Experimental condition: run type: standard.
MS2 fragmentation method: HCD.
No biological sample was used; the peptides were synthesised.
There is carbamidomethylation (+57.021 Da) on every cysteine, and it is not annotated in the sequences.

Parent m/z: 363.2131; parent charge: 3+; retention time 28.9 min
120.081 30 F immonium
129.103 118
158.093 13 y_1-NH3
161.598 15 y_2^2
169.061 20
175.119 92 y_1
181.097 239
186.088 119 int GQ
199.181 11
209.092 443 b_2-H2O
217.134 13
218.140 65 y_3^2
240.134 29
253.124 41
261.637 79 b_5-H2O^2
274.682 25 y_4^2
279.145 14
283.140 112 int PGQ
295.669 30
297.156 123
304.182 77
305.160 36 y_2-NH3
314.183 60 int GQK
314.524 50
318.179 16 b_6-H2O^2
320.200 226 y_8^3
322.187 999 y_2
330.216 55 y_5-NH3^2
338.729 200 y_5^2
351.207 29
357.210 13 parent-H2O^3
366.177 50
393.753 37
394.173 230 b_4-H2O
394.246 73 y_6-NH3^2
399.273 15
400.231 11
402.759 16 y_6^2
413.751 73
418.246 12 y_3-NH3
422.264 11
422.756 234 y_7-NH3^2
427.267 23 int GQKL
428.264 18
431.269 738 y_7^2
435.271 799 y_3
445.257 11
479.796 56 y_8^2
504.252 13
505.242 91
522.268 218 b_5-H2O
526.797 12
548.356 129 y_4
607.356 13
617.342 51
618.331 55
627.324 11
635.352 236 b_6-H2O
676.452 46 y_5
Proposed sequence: EPGQKLLFR
ID confidence: firm
Modifications: none | Molecular formula: C50H82N14O13 | Precursor error: -1.0 ppm | Matched intensity: 81% | Bonds covered: 8 of 8 | Measured neutral mass: 1086.617 Da